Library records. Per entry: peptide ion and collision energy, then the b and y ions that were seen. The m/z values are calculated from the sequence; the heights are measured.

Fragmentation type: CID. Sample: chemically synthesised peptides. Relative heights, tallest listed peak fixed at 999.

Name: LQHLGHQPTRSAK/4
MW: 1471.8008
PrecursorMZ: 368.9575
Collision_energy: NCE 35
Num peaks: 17
242.150 80 b2
308.839 80 y8+++
327.846 50 y9+++
330.195 180 y6++
343.690 90 b6++
379.209 20 b3
390.216 20 b10+++
394.225 50 y7++
407.720 80 b7++
411.227 999 y11+++
442.906 80 b12+++
453.913 80 y12+++
462.754 40 y8++
491.265 80 y9++
492.293 10 b4
547.807 40 y10++
659.383 50 y6

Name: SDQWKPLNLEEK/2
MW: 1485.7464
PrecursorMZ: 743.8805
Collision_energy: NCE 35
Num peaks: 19
276.155 40 y2
331.125 100 b3
405.198 10 y3
485.782 10 y8++
517.204 220 b4
518.282 80 y4
578.822 10 y9++
632.325 40 y5
642.851 150 y10++
645.299 20 b5
700.364 30 y11++
842.462 999 y7
855.436 20 b7
969.479 20 b8
970.557 270 y8
1082.563 30 b9
1156.636 110 y9
1211.605 100 b10
1340.648 50 b11

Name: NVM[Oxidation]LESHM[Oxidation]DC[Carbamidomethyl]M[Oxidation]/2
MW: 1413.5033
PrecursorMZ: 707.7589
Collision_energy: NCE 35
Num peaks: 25
214.119 30 b2
326.084 140 y2
361.154 190 b3
363.106 20 y5++
414.189 40 b7++
441.111 60 y3
471.144 20 y7++
474.238 140 b4
487.707 40 b8++
545.221 70 b9++
588.146 130 y4
601.203 629 y9++
603.281 310 b5
625.236 30 b10++
650.737 430 y10++
690.313 999 b6
725.205 160 y5
812.237 350 y6
827.372 60 b7
941.280 260 y7
974.407 30 b8
1054.364 280 y8
1089.434 180 b9
1201.399 220 y9
1249.465 220 b10

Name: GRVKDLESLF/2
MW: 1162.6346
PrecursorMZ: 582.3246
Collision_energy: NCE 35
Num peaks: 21
166.086 10 y1
214.130 30 b2
279.170 70 y2
313.198 50 b3
335.206 80 b6++
366.202 20 y3
399.727 190 b7++
426.229 50 y7++
441.293 130 b4
443.243 170 b8++
475.763 10 y8++
495.245 20 y4
499.785 999 b9++
556.320 290 b5
608.329 60 y5
669.404 150 b6
798.447 390 b7
851.451 50 y7
885.479 110 b8
950.519 20 y8
998.563 60 b9